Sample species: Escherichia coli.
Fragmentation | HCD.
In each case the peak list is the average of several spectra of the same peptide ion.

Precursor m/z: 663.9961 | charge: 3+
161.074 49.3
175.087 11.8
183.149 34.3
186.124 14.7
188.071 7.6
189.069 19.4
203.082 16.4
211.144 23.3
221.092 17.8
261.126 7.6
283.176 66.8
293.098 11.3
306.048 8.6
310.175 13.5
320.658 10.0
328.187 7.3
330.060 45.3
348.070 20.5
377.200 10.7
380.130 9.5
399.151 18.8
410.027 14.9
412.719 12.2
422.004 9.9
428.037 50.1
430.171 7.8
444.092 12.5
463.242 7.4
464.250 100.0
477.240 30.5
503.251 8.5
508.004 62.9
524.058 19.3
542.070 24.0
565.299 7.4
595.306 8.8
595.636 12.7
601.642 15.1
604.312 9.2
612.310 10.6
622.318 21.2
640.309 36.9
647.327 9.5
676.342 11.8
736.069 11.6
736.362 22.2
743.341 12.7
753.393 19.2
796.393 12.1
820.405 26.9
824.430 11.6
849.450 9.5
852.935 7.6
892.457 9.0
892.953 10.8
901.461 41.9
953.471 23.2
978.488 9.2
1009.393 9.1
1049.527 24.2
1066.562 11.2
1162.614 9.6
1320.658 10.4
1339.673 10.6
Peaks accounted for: y2 (310.175); y4 (464.250); y5 (565.299); y6 (622.318); y7 (736.362); y8 (849.450); y9 (978.488); y10 (1049.527); y11 (1162.614); y14²⁺ (796.393); y15²⁺ (852.935); y16²⁺ (901.461); b2 (189.069); y6-H2O (604.312); y16-H2O²⁺ (892.457); y16-NH3²⁺ (892.953); a2 (161.074); internal PGK (283.176); internal YEH (430.171); internal PLYE (503.251); internal PLYEH (640.309); internal PLYEHI (753.393)
Leading candidate: GMPLYEHIAELNGTPGKY
Estimated confidence: almost certain
Modified residues: none | Backbone bonds with an ion: 12 of 17 | Species: Escherichia coli | Order taken from the database: G1-M2, Y5-H7, P15-G16, K17-Y18